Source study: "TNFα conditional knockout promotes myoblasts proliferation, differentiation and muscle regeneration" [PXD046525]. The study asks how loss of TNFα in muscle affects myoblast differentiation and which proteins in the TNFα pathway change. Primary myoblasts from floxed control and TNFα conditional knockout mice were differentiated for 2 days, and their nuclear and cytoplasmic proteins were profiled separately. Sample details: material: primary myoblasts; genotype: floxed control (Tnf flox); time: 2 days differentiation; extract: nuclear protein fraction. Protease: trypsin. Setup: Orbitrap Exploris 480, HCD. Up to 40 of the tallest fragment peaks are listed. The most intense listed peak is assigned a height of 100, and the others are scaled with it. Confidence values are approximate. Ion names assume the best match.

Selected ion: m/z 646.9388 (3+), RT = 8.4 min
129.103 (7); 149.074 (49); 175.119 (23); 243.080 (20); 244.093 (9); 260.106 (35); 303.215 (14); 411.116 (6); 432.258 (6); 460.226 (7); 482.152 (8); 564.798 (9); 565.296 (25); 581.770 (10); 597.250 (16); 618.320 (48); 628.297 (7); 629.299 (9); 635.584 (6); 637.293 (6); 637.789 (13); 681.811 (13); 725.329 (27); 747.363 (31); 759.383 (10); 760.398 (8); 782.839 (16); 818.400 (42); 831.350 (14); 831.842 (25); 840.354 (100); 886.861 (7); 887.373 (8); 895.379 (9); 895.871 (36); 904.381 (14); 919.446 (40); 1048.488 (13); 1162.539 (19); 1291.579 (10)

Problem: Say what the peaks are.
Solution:
175.119: y1
243.080: b2-17
244.093: int QN(deam)
260.106: b2
303.215: y2
432.258: y3
460.226: y8(2+)
581.770: y10(2+)
618.320: y5
637.293: y11-18(2+)
681.811: y12(2+)
725.329: y13(2+)
747.363: y6
782.839: y14(2+)
818.400: y7
831.350: y15-18(2+)
831.842: y15-17(2+)
840.354: y15(2+)
895.379: y16-18(2+)
895.871: y16-17(2+)
904.381: y16(2+)
919.446: y8
1048.488: y9
1162.539: y10
1291.579: y11

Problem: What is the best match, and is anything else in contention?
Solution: MQN(deam)DSAENETAEGEEKR
ID confidence: 0.99

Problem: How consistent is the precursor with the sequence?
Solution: The computed m/z is 646.9376; the error is therefore +1.9 ppm.

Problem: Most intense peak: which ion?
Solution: That's y15(2+) at m/z 840.354, in other words the last 15 residues (NDSAENETAEGEEKR), charge 2+.

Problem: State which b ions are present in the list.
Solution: b2.